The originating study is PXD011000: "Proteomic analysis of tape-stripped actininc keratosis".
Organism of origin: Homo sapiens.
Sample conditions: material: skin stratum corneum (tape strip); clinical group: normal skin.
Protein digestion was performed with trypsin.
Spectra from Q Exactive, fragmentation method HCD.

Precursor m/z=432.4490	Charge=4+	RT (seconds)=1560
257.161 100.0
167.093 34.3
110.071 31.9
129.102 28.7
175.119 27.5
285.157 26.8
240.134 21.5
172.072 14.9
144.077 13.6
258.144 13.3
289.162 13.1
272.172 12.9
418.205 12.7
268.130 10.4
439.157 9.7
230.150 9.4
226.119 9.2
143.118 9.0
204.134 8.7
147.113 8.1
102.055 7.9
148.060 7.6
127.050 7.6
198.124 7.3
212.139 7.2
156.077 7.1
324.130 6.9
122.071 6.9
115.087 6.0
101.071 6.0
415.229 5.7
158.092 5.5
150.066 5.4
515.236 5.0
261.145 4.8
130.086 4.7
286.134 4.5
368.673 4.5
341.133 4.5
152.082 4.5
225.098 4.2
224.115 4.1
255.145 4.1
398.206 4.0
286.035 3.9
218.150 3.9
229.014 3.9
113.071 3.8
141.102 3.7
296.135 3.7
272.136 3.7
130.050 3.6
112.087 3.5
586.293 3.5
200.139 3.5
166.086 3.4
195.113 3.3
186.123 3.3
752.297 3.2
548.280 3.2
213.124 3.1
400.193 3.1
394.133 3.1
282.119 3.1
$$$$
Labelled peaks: 175.119 -> y1 +R, 289.162 -> y2 +N, 418.205 -> y3 +E, 324.130 -> b2 +(+57.02)-HE, 439.157 -> b3 +D, 158.092 -> y1-NH3, 272.136 -> y2-NH3, 400.193 -> y3-H2O, 515.236 -> y8-NH3^2+, 167.093 -> a1, 296.135 -> a2, 101.071 -> imm. Q, 102.055 -> imm. E, 110.071 -> imm. H, 112.087 -> imm. R-NH3
Likeliest peptide: (+57.02)-HEDNKQEENKENR (prob. 0.30); H(+57.02)EDNKQEENKENR (prob. 0.10); anything else (prob. 0.60)
The peaks do not settle the modification site.
Precursor neutral mass: 1725.767 Da